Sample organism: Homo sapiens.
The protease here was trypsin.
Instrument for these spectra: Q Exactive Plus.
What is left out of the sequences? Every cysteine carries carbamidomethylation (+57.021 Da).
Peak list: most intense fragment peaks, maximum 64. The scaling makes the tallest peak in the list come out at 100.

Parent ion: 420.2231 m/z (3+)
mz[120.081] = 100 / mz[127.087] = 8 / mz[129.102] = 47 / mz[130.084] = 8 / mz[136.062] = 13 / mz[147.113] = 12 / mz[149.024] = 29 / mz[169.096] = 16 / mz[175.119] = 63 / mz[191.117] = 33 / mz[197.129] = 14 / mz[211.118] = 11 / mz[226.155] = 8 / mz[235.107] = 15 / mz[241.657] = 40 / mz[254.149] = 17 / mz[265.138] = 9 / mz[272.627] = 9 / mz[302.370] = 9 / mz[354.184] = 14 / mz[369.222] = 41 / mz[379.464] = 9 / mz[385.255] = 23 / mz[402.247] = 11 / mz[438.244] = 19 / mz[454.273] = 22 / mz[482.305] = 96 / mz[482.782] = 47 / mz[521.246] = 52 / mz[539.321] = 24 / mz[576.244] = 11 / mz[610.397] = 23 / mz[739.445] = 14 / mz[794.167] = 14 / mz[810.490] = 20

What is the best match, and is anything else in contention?
T(ph)LGPAEKPPLR
Probability: 0.99
Other contenders: none

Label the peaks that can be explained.
internal PA at 169.096, y1 at 175.119, b2-H3PO4 at 197.129, internal KP at 226.155, y4(2+) at 241.657, b3-H3PO4 at 254.149, y3 at 385.255, y8(2+) at 454.273, y4 at 482.305, y9(2+) at 482.782, y10(2+) at 539.321, y5 at 610.397, y6 at 739.445, y7 at 810.490

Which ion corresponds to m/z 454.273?
The signal at m/z 454.273 corresponds to y8(2+), namely the last 8 residues (PAEKPPLR), charge 2+.

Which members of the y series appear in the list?
y1, y3, y4, y5, y6, y7, y8, y9 and y10.

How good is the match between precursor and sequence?
Against the calculated m/z of 420.2234, the error is -0.6 ppm.